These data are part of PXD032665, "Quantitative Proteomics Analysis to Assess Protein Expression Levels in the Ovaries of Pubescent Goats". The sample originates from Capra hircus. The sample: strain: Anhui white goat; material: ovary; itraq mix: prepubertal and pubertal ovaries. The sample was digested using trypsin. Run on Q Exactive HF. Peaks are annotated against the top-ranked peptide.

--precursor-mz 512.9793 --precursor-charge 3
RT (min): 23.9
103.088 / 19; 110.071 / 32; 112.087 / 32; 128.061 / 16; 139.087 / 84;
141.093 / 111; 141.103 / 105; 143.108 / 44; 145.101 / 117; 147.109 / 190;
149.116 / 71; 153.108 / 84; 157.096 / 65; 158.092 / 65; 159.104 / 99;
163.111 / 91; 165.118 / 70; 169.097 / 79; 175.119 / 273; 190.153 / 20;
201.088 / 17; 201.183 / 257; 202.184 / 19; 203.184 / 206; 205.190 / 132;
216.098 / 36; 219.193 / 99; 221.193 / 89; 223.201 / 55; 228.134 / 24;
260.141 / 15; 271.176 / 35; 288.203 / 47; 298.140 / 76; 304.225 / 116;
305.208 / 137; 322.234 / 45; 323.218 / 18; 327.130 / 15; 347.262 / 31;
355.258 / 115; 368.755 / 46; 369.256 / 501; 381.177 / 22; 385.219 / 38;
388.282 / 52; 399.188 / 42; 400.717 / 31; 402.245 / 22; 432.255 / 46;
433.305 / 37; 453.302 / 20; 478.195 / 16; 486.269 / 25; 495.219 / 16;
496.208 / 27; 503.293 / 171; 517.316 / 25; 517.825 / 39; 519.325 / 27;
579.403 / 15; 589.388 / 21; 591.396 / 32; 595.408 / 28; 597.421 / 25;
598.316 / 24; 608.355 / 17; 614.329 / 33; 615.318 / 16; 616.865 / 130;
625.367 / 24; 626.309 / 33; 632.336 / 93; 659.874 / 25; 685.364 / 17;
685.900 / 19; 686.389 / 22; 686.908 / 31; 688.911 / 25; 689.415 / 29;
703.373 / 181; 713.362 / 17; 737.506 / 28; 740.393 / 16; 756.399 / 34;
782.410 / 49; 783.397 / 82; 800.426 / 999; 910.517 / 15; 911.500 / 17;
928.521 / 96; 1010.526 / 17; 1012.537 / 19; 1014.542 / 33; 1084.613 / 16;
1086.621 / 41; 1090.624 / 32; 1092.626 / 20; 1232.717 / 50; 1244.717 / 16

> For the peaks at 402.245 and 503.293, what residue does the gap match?
The difference is 101.048, which corresponds to threonine (T), residue mass 101.048.

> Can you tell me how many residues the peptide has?
8 residues.

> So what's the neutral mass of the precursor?
Evaluating 3 × (m/z − 1.00728) gives 1535.916 Da.

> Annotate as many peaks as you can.
175.12 y1; 288.20 y2; 402.25 y3; 503.29 y4; 632.34 y5; 703.37 y6; 800.43 y7; 400.72 y7^2; 737.51 b1; 369.26 b1^2; 453.30 b3^2; 517.83 b4^2; 625.37 b6^2; 158.09 y1-NH3; 271.18 y2-NH3; 385.22 y3-NH3; 486.27 y4-NH3; 614.33 y5-H2O; 685.36 y6-H2O; 782.41 y7-H2O; 783.40 y7-NH3; 1232.72 b6-NH3; 141.10 internal PA-CO; 169.10 internal PA; 201.09 internal AE; 216.10 internal TN; 228.13 internal NL; 298.14 internal PAE; 399.19 internal PAET; 112.09 imm(R-NH3)

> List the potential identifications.
  (itraq8)-K(itraq8)PAETNLR - 0.99